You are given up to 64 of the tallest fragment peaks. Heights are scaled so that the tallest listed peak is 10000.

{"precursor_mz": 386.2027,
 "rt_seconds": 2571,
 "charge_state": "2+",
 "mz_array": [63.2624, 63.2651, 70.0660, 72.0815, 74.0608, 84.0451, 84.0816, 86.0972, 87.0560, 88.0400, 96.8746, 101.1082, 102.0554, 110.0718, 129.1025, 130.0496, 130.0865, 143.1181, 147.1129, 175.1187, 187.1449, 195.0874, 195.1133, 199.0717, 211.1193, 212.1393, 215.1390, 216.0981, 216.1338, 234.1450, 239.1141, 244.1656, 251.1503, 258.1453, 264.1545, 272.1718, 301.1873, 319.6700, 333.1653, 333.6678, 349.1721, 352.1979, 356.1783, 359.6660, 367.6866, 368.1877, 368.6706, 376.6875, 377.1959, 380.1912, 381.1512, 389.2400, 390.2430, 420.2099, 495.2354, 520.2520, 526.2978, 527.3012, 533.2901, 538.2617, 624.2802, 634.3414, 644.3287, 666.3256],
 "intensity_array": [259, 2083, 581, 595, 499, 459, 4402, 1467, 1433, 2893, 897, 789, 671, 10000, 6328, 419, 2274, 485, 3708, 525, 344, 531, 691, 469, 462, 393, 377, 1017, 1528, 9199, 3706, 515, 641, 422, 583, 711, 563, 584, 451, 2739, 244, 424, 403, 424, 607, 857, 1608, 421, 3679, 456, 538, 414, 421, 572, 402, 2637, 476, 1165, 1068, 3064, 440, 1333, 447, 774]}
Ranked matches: {"HTIADSK": 0.99}
Theoretical neutral mass: 770.3923 Da; Matched intensity: 69%; Bonds covered: 6 of 6; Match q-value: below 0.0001; Order not fixed by the main ion series: none
Peak labels: 147.1129 y1, 234.1450 y2, 349.1721 y3, 420.2099 y4, 533.2901 y5, 634.3414 y6, 239.1141 b2, 352.1979 b3, 538.2617 b5, 129.1025 y1-18, 130.0865 y1-17, 216.1338 y2-18, 258.1453 y5-18(2+), 520.2520 b5-18, 211.1193 a2, 377.1959 parent-18(2+), 187.1449 int(TI-28), 215.1390 int(TI), 74.0608 T immonium, 84.0816 K-17 immonium, 86.0972 L/I immonium, 88.0400 D immonium, 101.1082 K immonium, 110.0718 H immonium

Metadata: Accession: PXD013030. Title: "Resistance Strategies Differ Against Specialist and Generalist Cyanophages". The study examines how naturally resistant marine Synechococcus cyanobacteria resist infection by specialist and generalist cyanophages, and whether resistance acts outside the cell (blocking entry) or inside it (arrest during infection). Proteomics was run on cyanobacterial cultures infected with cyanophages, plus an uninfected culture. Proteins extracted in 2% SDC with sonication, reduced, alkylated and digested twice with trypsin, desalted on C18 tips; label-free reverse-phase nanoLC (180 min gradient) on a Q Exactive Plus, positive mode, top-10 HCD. Conditions of this sample: organism: Synechococcus; treatment: cyanophage infection. The digesting enzyme was trypsin. Fragmented using HCD.